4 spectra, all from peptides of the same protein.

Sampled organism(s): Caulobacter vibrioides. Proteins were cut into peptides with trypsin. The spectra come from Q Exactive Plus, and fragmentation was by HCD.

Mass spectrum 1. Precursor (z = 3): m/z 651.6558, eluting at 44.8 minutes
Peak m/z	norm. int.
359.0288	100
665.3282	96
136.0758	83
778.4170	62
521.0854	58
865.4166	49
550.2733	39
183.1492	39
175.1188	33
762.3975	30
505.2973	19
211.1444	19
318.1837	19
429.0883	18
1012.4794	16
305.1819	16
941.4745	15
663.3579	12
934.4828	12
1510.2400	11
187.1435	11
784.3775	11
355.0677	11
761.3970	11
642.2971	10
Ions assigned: {"y3": 305.18, "y5": 505.30, "y6": 665.33, "y7": 778.42, "y8": 941.47, "b5": 550.27, "b6": 663.36, "b8": 865.42, "b9": 1012.48, "Y immonium": 136.08}
Proposed sequence: VHAQNISDFYIC(+57.02)SLSAK 99%

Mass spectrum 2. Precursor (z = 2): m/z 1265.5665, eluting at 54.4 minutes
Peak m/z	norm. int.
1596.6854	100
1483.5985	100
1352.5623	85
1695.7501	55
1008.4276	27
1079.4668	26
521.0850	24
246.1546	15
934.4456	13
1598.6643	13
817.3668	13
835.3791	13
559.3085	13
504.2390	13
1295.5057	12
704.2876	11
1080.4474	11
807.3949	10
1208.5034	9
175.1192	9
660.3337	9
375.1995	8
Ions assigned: {"y1": 175.12, "y2": 246.15, "y3": 375.20, "y4": 504.24, "y6": 660.33, "y9": 1008.43, "y10": 1079.47, "y11": 1208.50, "y13": 1352.56, "y14": 1483.60, "y15": 1596.69, "y16": 1695.75, "b8": 835.38, "b9": 934.45, "b7-H2O": 704.29, "b8-H2O": 817.37, "a8": 807.39}
Proposed sequence: VAYTDDGLVIMGSEAGMC(+57.02)GVEEAR 99%

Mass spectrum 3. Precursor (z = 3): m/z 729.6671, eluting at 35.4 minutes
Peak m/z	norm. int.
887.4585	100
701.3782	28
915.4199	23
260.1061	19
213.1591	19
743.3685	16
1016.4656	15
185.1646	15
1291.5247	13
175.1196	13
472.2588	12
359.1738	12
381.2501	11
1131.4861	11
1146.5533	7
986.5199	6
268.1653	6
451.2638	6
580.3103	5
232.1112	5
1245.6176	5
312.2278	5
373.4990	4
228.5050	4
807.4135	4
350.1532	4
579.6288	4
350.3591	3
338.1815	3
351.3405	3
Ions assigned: {"y1": 175.12, "y2": 338.18, "y3": 451.26, "y4": 580.31, "y5": 743.37, "y7": 915.42, "y8": 1016.47, "y9": 1131.49, "y10": 1291.52, "b7-H2O": 807.41}
Proposed sequence: LMHTLQTAC(+57.02)DTGDYELYR 99%
Likely also present: VIVC(+57.02)VPSGATAVER, charge 2, m/z 729.39; its peaks: b2 213.16, b3 312.23, b4 472.26, y9 887.46, y10 986.52, y11 1146.55, y12 1245.62

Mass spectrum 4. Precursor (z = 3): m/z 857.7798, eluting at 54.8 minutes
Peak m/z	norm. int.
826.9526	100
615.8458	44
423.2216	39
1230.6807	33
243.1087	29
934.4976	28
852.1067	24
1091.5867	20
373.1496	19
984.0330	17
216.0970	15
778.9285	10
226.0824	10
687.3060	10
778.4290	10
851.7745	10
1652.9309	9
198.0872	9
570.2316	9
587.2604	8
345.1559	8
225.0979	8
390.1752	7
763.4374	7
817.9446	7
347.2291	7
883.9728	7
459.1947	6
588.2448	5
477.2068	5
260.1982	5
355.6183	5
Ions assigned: {"y2": 260.20, "y3": 347.23, "y11": 1230.68, "y11²⁺": 615.85, "y14²⁺": 778.43, "y15²⁺": 826.95, "y16²⁺": 883.97, "y17²⁺": 934.50, "y18²⁺": 984.03, "y20²⁺": 1091.59, "b2": 243.11, "b3": 390.18, "b4": 477.21, "y15-H2O²⁺": 817.94, "b2-H2O": 225.10, "b2-NH3": 226.08, "b3-NH3": 373.15, "b4-H2O": 459.19, "b5-H2O": 587.26, "b5-NH3": 588.24, "b6-NH3": 687.31, "precursor-H2O³⁺": 851.77, "precursor-NH3³⁺": 852.11, "int SQ-H2O": 198.09, "int SQ": 216.10, "int PPID": 423.22, "y14²⁺ 13C": 778.93}
Proposed sequence: QNFSQVTNPPIDPLRETGVMSLK 99%

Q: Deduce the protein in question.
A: Glutamate synthase [NADPH] large chain (gltB, A0A0H3CDU5).